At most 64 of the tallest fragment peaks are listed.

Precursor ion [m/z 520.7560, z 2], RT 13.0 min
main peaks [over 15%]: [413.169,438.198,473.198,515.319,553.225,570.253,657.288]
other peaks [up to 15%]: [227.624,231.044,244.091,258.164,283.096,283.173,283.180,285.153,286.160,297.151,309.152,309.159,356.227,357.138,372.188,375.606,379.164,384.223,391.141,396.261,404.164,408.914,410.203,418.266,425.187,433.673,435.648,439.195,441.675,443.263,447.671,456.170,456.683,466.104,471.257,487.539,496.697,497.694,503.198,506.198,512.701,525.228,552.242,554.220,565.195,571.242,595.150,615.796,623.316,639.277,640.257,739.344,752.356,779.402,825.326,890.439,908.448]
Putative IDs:
* GVQVSPPNEN, 0.99
Modifications: none
Monoisotopic mass: 1039.4934 Da
Explained intensity: 51%
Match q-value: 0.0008
Precursor neutral mass: 1039.497 Da
Peaks accounted for:
ion	m/z
y4	473.198
y5	570.253
y6	657.288
b3	285.153
b4	384.223
b5	471.257
b8	779.402
b9	908.448
y2-H2O	244.091
y4-NH3	456.170
y5-H2O	552.242
y5-NH3	553.225
y6-H2O	639.277
y6-NH3	640.257
b9-H2O	890.439
a4	356.227
a5	443.263
int(PPNE)	438.198

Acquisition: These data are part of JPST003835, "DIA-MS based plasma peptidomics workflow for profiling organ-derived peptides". Taxon: Mus musculus. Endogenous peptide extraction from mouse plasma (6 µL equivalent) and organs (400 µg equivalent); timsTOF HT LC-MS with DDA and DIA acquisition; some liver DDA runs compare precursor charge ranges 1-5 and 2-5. The sample: material: pancreas; extract: endogenous peptide extract. Protease: none. Which instrument? timsTOF HT.